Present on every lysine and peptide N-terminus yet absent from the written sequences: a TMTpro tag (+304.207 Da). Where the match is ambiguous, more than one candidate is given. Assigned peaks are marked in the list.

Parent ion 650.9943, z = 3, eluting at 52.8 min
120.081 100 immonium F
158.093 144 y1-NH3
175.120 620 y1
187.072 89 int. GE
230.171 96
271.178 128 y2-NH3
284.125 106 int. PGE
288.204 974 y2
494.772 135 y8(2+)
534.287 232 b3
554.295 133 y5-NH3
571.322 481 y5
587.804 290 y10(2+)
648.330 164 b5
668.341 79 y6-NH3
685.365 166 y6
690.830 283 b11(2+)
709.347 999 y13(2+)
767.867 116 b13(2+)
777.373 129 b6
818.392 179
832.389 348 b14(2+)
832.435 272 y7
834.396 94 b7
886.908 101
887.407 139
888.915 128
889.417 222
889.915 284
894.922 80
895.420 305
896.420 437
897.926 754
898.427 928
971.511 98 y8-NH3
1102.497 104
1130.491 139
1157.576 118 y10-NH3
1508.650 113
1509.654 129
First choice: GGDGGEGERFNPGELR
How sure: almost certain
Mods: only the fixed ones | Monoisotopic mass: 1949.9516 Da | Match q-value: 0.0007 | From protein: Transcription elongation regulator 1 (Tcerg1, Q8CGF7) | Position in protein: 5-20 | Protein's organism: Mus musculus | Residues whose order the peaks leave open: G1-D3, P12-G13

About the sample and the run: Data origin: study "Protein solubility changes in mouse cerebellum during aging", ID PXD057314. The biological material was derived from Mus musculus. Sample details: run type: fraction series; material: cerebellum; fraction: 30. Proteins were proteolysed with trypsin. Tandem mass spectra were obtained on Orbitrap Exploris 480 by means of HCD fragmentation.